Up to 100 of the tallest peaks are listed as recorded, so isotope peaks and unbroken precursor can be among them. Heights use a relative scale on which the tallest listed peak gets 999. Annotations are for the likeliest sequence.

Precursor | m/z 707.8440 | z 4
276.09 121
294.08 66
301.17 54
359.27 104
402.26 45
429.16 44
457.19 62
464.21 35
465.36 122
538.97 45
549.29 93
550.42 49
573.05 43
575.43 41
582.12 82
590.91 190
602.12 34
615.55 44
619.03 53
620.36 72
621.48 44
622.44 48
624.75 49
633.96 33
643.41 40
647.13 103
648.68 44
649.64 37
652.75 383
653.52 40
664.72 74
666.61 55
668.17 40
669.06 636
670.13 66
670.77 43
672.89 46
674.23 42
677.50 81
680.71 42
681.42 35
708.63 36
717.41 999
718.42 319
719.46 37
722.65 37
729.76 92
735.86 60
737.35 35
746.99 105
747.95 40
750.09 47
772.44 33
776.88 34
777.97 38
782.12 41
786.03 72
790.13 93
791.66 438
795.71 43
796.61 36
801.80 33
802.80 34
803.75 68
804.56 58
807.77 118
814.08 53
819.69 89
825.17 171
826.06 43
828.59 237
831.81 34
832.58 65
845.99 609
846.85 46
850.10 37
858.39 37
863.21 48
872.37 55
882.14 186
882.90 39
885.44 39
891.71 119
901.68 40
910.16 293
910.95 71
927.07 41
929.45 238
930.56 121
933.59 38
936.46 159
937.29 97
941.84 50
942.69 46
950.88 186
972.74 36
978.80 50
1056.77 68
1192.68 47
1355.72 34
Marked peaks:
402.26 → y4
549.29 → y5
620.36 → y6
717.41 → y7
359.27 → y7++
929.45 → y9
465.36 → y9++
590.91 → y11++
807.77 → y14++
791.66 → y20+++
845.99 → y21+++
891.71 → y22+++
294.08 → b3
457.19 → b4
643.41 → b5
772.44 → b6
885.44 → b7
825.17 → b13++
882.14 → b14++
950.88 → b15++
276.09 → b3-H2O
729.76 → y13++ or y19+++
718.42 → y7 isotope
930.56 → y9 isotope
Candidate peptides:
- GVHYWELTIDRYDNHPDPAFGVAR (prob. 99%)
PTMs: none
Elemental formula: C129H182N36O37
Monoisotopic mass: 2827.3467 Da
Precursor error: +0.1 ppm
Cleavages seen: 14 of 23
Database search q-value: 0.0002
Order not shown by the fragments: G1-V2, T8-D10, R11-D13, P16-D17, G21-R24

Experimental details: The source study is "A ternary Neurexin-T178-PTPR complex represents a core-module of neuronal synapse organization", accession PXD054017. Organisms in this study: Mus musculus and Rattus norvegicus. Sample conditions: material: brain membrane fraction; treatment: affinity purification with anti-GBRG2; method: Orbitrap Elite, CID top10. Protease for the digest: trypsin. Expect fragment mass errors of up to 0.5 m/z.